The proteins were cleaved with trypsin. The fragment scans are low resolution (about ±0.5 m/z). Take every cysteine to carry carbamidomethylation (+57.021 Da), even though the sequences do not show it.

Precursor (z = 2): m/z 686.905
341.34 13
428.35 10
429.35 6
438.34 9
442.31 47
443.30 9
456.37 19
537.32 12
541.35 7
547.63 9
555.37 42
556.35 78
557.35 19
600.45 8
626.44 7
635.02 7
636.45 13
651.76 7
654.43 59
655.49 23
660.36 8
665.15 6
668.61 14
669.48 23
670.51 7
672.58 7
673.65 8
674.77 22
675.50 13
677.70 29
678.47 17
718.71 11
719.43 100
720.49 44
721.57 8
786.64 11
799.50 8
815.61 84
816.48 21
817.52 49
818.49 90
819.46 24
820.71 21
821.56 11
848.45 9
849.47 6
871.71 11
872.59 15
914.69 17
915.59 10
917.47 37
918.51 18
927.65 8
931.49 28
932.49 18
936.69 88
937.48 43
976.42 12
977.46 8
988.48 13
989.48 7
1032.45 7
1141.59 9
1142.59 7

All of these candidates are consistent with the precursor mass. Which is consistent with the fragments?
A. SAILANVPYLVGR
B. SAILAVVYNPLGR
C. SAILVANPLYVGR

Select B (SAILAVVYNPLGR). Matched fragment ions of the b and y series: 5 for A, 12 for B and 5 for C.

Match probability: 0.90
Annotation: a5 at 428.35 | b5-H2O at 438.34 | y4 at 442.31 | y4 13C at 443.30 | b5 at 456.37 | b6-H2O at 537.32 | b6 at 555.37 | y5 at 556.35 | y5 13C at 557.35 | a7 at 626.44 | b7-H2O at 636.45 | b7 at 654.43 | b7 13C at 655.49 | y6 at 719.43 | y6 13C at 720.49 | b8-H2O at 799.50 | b8 at 817.52 | y7 at 818.49 | y7 13C at 819.46 | y8 at 917.47 | y8 13C at 918.51 | b9 at 931.49 | b9 13C at 932.49 | y9 at 988.48 | y9 13C at 989.48 | b11 at 1141.59 | b11 13C at 1142.59